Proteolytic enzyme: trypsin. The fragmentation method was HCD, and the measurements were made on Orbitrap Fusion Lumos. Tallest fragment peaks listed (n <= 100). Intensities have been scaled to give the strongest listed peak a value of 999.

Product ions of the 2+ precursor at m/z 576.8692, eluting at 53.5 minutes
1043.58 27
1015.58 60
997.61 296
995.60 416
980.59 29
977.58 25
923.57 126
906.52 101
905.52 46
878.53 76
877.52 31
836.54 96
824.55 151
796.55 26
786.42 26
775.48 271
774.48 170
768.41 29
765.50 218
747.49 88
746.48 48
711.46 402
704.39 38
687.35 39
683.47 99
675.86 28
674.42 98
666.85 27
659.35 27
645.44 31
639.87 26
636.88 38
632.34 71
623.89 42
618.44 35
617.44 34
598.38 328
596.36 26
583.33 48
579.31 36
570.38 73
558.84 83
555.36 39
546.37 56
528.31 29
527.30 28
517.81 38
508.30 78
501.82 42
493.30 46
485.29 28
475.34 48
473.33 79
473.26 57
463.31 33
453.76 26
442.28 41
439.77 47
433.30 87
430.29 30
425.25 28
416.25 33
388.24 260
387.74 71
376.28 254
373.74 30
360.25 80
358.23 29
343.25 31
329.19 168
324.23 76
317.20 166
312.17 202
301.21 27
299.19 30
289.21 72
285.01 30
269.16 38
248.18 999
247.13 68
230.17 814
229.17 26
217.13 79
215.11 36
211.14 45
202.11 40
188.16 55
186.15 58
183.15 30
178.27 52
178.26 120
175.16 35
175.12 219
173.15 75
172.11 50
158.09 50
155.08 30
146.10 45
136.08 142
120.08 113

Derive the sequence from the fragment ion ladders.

The precursor at m/z 576.8692 with charge 2+ has a neutral mass of 1151.724 Da.

Start at 19.018 (water plus a proton) and follow the y series from the C-terminus:
y1 175.12: +156.10 = R
y3 329.19: +154.07 = possibly G + P (order not shown)
y4 442.28: +113.09 = L/I
y5 555.36: +113.08 = L/I
y7 765.50: +210.14 = possibly L/I + P (order not shown)
y8 836.54: +71.04 = A
Last y ion to whole peptide (MH+): 316.19 = S with the terminal +229.16

We read the b series from the N-terminus, starting from a proton (1.007):
b1 317.20: +316.19 = S with the terminal +229.16
b2 388.24: +71.04 = A
b3 485.29: +97.05 = P
b4 598.38: +113.09 = L/I
b5 711.46: +113.08 = L/I
b6 824.55: +113.09 = L/I
From the last b ion to the whole peptide (MH+ - H2O): 310.17 = a gap that this step does not resolve

Partial sequence: (tmt)-SAPLLL[gap 154.07]R. Any L could be I.

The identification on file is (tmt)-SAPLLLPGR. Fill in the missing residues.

PG accounts for the 154.07 gap (calc. 154.074).
Calculated mass 1151.723 Da; observed 1151.724 Da.

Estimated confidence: firm
Peak assignments: y1+ 175.12; y3+ 329.19; y4+ 442.28; y5+ 555.36; y7+ 765.50; y8+ 836.54; b1+ 317.20; b2+ 388.24; b3+ 485.29; b4+ 598.38; b5+ 711.46; b6+ 824.55; y1-NH3+ 158.09; y2-NH3+ 215.11; y3-NH3+ 312.17; y4-NH3+ 425.25; a1+ 289.21; a2+ 360.25; a4+ 570.38; a5+ 683.47; a6+ 796.55; internal PLL 324.23; cleaved tag 230.17